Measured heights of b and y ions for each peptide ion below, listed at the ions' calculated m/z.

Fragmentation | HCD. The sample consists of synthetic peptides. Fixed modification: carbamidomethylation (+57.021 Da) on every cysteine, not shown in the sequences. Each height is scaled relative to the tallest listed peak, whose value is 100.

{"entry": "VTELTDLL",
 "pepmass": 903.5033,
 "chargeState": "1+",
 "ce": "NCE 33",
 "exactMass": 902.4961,
 "peakList": [[201.123, 23, "b2"], [245.186, 10, "y2"], [330.166, 100, "b3"], [443.250, 38, "b4"], [544.298, 13, "b5"], [659.325, 26, "b6"], [772.409, 6, "b7"]]}

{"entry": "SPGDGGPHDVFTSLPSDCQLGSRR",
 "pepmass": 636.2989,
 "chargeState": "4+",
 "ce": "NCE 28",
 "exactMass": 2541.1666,
 "peakList": [[175.119, 3, "y1"], [185.092, 20, "b2"], [242.114, 4, "b3"], [353.151, 6, "b8++"], [357.140, 7, "b4"], [392.524, 13, "y10+++"], [410.665, 34, "b9++"], [430.219, 2, "y11+++"], [438.727, 19, "y7++"], [460.199, 18, "b10++"], [471.183, 2, "b6"], [496.241, 2, "y8++"], [533.733, 5, "b11++"], [539.757, 3, "y9++"], [584.257, 5, "b12++"], [588.283, 100, "y10++"], [627.773, 2, "b13++"], [644.825, 10, "y11++"], [658.987, 1, "y17+++"], [688.341, 32, "y12++"], [691.337, 3, "y18+++"], [705.295, 1, "b8"], [710.345, 3, "y19+++"], [729.352, 26, "y20+++"], [738.865, 43, "y13++"], [767.694, 11, "y21+++"], [786.701, 82, "y22+++"], [812.399, 44, "y14++"], [819.052, 12, "y23+++"], [820.322, 2, "b9"], [861.933, 13, "y15++"], [876.447, 1, "y7"], [919.447, 9, "y16++"], [987.976, 1, "y17++"], [1066.459, 2, "b11"], [1254.539, 1, "b13"]]}

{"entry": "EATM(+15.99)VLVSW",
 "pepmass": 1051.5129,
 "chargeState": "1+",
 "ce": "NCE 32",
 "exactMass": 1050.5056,
 "peakList": [[205.097, 8, "y1"], [292.129, 18, "y2"], [302.135, 13, "b3"], [391.198, 11, "y3"], [449.170, 71, "b4"], [548.238, 100, "b5"], [661.323, 67, "b6"], [760.391, 13, "b7"]]}

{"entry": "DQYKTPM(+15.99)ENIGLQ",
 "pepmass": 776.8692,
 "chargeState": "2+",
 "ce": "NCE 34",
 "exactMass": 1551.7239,
 "peakList": [[147.076, 100, "y1"], [244.093, 73, "b2"], [260.160, 21, "y2"], [317.182, 9, "y3"], [407.156, 15, "b3"], [430.266, 4, "y4"], [440.697, 2, "b7++"], [505.218, 4, "b8++"], [535.251, 7, "b4"], [544.309, 1, "y5"], [562.240, 5, "b9++"], [618.782, 4, "b10++"], [636.299, 25, "b5"], [647.293, 3, "b11++"], [733.352, 1, "b6"], [880.387, 12, "b7"], [917.440, 4, "y8"], [1009.430, 4, "b8"], [1018.487, 1, "y9"], [1123.472, 9, "b9"], [1146.582, 3, "y10"], [1236.557, 2, "b10"], [1293.578, 2, "b11"], [1309.646, 1, "y11"]]}

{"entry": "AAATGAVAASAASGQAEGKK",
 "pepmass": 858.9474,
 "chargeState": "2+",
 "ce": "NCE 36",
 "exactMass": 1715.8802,
 "peakList": [[143.081, 27, "b2"], [147.113, 6, "y1"], [214.119, 27, "b3"], [275.208, 5, "y2"], [315.166, 13, "b4"], [332.229, 19, "y3"], [372.188, 46, "b5"], [443.225, 38, "b6"], [461.272, 17, "y4"], [517.267, 3, "y11++"], [532.309, 28, "y5"], [542.293, 22, "b7"], [613.330, 10, "b8"], [660.367, 5, "y6"], [684.367, 3, "b9"], [717.389, 23, "y7"], [804.421, 36, "y8"], [875.458, 37, "y9"], [946.495, 36, "y10"], [1033.527, 66, "y11"], [1104.564, 63, "y12"], [1175.601, 100, "y13"], [1256.623, 2, "b16"], [1274.670, 34, "y14"], [1345.707, 11, "y15"], [1402.729, 16, "y16"]]}

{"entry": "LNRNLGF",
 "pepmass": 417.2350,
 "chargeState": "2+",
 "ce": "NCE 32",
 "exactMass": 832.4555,
 "peakList": [[166.086, 100, "y1"], [223.108, 25, "y2"], [228.134, 4, "b2"], [384.235, 12, "b3"], [498.278, 44, "b4"], [606.336, 20, "y5"], [611.362, 20, "b5"], [668.384, 44, "b6"], [720.379, 55, "y6"]]}

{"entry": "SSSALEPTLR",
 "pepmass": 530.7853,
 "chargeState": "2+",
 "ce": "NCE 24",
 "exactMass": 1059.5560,
 "peakList": [[175.071, 20, "b2"], [175.119, 3, "y1"], [262.103, 6, "b3"], [333.140, 17, "b4"], [364.719, 9, "y6++"], [389.251, 1, "y3"], [400.237, 2, "y7++"], [443.753, 14, "y8++"], [446.225, 15, "b5"], [486.303, 100, "y4"], [575.267, 10, "b6"], [615.346, 88, "y5"], [728.430, 71, "y6"], [799.467, 31, "y7"], [886.499, 34, "y8"]]}

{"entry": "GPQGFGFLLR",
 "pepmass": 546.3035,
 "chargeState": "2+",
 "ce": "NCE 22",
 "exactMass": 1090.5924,
 "peakList": [[155.081, 13, "b2"], [175.119, 13, "y1"], [283.140, 20, "b3"], [288.203, 7, "y2"], [340.162, 13, "b4"], [401.287, 13, "y3"], [469.266, 13, "y8++"], [487.230, 20, "b5"], [517.793, 27, "y9++"], [548.355, 7, "y4"], [605.377, 53, "y5"], [752.445, 27, "y6"], [809.467, 100, "y7"], [937.525, 33, "y8"]]}

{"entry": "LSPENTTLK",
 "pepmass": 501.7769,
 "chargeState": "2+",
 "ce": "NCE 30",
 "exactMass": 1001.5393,
 "peakList": [[147.113, 4, "y1"], [201.123, 12, "b2"], [260.197, 2, "y2"], [361.245, 1, "y3"], [401.719, 100, "y7++"], [445.235, 5, "y8++"], [462.292, 2, "y4"], [576.335, 9, "y5"], [705.378, 12, "y6"], [802.430, 36, "y7"], [889.463, 5, "y8"]]}

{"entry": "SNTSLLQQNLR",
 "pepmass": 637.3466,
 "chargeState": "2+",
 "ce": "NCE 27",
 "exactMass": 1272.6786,
 "peakList": [[175.119, 12, "y1"], [202.082, 42, "b2"], [288.203, 7, "y2"], [303.130, 22, "b3"], [386.227, 3, "y6++"], [390.162, 7, "b4"], [402.246, 17, "y3"], [442.769, 5, "y7++"], [503.246, 9, "b5"], [530.305, 40, "y4"], [536.809, 8, "y9++"], [616.330, 6, "b6"], [658.363, 86, "y5"], [744.389, 2, "b7"], [771.447, 100, "y6"], [884.531, 39, "y7"], [971.563, 45, "y8"], [1072.611, 21, "y9"]]}

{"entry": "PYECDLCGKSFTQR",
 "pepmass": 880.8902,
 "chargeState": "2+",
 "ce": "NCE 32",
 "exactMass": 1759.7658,
 "peakList": [[175.119, 52, "y1"], [261.123, 93, "b2"], [390.166, 52, "b3"], [638.326, 85, "y5"], [665.224, 48, "b5"], [686.311, 74, "y11++"], [750.832, 59, "y12++"], [823.442, 100, "y7"], [832.364, 70, "y13++"], [983.473, 93, "y8"], [1096.557, 63, "y9"], [1211.584, 48, "y10"], [1371.614, 74, "y11"], [1500.657, 63, "y12"]]}

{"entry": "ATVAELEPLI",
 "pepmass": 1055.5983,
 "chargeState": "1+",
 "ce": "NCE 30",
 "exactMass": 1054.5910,
 "peakList": [[245.186, 43, "y2"], [272.160, 26, "b3"], [342.239, 100, "y3"], [343.198, 45, "b4"], [472.240, 86, "b5"], [585.324, 50, "b6"], [714.367, 19, "b7"]]}

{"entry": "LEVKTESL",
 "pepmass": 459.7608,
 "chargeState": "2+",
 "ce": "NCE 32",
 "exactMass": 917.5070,
 "peakList": [[132.102, 79, "y1"], [219.134, 36, "y2"], [243.134, 89, "b2"], [342.202, 7, "b3"], [403.219, 4, "y7++"], [449.224, 12, "y4"], [470.297, 4, "b4"], [571.345, 6, "b5"], [577.319, 57, "y5"], [676.388, 100, "y6"], [700.388, 6, "b6"], [787.420, 31, "b7"], [805.430, 38, "y7"]]}

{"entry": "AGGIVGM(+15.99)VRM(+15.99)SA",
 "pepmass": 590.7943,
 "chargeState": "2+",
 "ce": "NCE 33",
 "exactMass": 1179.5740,
 "peakList": [[129.066, 8, "b2"], [177.087, 3, "y2"], [186.087, 37, "b3"], [299.171, 71, "b4"], [324.122, 3, "y3"], [363.667, 2, "y6++"], [392.178, 2, "y7++"], [398.240, 11, "b5"], [429.237, 2, "b9++"], [441.712, 13, "y8++"], [455.261, 2, "b6"], [480.223, 18, "y4"], [498.254, 2, "y9++"], [555.276, 1, "y11++"], [579.292, 15, "y5"], [602.297, 2, "b7"], [726.327, 11, "y6"], [783.349, 100, "y7"], [857.466, 2, "b9"], [882.417, 75, "y8"], [995.501, 1, "y9"], [1052.523, 2, "y10"]]}